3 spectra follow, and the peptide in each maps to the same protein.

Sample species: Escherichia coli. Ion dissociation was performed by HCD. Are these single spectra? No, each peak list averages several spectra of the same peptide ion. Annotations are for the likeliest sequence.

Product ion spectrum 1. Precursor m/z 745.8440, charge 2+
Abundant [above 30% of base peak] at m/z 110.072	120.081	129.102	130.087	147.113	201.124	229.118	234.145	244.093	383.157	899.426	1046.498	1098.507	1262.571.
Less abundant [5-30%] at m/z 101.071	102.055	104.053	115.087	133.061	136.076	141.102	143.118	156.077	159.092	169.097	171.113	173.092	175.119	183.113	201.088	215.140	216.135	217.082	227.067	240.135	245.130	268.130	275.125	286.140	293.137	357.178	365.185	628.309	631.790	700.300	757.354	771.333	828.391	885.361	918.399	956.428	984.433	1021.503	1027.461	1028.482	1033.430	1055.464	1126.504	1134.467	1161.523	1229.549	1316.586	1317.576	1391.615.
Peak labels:
- y1, 147.113
- y2, 234.145
- y3, 365.185
- y7, 757.354
- y8, 828.391
- y9, 899.426
- y10, 1046.498
- y11, 1161.523
- y12, 1262.571
- y12^2+, 631.790
- y13, 1391.615
- b2, 229.118
- b8, 885.361
- b9, 984.433
- b10, 1055.464
- b11, 1126.504
- y1-H2O, 129.102
- y1-NH3, 130.087
- y2-H2O, 216.135
- y10-H2O, 1028.482
- a2, 201.124
- a9, 956.428
- a10, 1027.461
- a11, 1098.507
- internal VA-CO, 143.118
- internal VA, 171.113
- internal TD, 217.082
- immonium E, 102.055
- immonium M, 104.053
- immonium F, 120.081
Sequences that fit:
1. VETDFAAEVAAMSK and a sodium ion in place of a proton (+21.982 Da), position not fixed by the fragments (0.99)

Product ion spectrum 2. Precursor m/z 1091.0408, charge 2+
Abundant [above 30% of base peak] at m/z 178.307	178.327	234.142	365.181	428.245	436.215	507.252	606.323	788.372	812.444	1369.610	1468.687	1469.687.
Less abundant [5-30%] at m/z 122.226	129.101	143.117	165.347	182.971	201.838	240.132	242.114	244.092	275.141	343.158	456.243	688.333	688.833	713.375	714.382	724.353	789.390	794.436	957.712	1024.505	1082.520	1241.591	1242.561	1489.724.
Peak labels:
- y2, 234.142
- y3, 365.181
- y4, 436.215
- y5, 507.252
- y6, 606.323
- y10, 1024.505
- y13, 1369.610
- y14, 1468.687
- b4, 343.158
- b5, 456.243
- b7, 713.375
- b8, 812.444
- b13^2+, 688.333
- b15^2+, 788.372
- b8-H2O, 794.436
- a2, 129.101
- a5, 428.245
- p-NH3^2+, 1082.520
- internal GEG, 244.092
- b13^2+ isotope, 688.833
- y14 isotope, 1469.687
Sequences that fit:
1. VGEGIEKVETDFAAEVAAMSK (0.99)

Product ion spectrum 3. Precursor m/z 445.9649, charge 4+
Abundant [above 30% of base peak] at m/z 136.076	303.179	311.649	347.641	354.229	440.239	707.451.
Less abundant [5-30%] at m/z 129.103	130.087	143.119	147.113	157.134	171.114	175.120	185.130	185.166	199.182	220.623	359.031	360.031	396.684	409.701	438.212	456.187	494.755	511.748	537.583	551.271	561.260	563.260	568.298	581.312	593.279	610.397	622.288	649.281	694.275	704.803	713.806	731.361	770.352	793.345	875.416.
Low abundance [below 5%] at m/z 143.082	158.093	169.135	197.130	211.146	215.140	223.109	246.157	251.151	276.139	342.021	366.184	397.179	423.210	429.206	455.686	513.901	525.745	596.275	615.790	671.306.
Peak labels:
- y1, 175.120
- y2, 246.157
- y3, 303.179
- y4, 440.239
- y4^2+, 220.623
- y5, 568.298
- y6, 731.361
- y6^2+, 366.184
- y7^2+, 409.701
- y8, 875.416
- y8^2+, 438.212
- y9^2+, 494.755
- y13^2+, 713.806
- y14^2+, 770.352
- y14^3+, 513.901
- y15^3+, 537.583
- y16^3+, 561.260
- b2, 171.114
- b7, 694.275
- b8, 793.345
- y1-NH3, 158.093
- y4-NH3, 423.210
- y5-NH3, 551.271
- y5-NH3^2+, 276.139
- y8-H2O^2+, 429.206
- y13-H2O^2+, 704.803
- a2, 143.119
- immonium Y, 136.076
Sequences that fit:
1. VAALEGDVLGSYQHGAR plus a potassium ion in place of a proton (+37.956 Da), site not determined (0.99)

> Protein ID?
Elongation factor Ts (tsf, P0A6P1).

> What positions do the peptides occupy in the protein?
VAALEGDVLGSYQHGAR (135-151), VGEGIEKVETDFAAEVAAMSK (261-281), VETDFAAEVAAMSK (268-281).

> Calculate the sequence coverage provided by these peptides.
Together they cover 38 out of 283 residues (13%).